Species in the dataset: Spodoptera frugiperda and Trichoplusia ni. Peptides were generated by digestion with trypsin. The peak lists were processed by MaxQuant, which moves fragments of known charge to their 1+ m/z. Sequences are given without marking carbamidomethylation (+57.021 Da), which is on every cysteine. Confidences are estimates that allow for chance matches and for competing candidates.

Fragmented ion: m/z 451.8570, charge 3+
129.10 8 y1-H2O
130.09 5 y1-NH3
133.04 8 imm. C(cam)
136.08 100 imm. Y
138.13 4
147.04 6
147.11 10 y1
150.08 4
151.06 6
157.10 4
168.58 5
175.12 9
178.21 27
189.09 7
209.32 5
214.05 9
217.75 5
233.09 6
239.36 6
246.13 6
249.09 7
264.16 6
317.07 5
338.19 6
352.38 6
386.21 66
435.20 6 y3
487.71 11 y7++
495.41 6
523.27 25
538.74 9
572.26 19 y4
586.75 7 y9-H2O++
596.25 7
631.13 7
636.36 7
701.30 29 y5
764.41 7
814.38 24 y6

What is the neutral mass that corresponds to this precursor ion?
The value is 1352.549 Da, the product of (m/z − 1.00728) and 3.

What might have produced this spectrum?
YDTCIEHCQK
Estimated probability: 99%

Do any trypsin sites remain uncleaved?
None.

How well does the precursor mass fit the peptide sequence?
Using the theoretical m/z of 451.8569, one obtains an error of +0.2 ppm.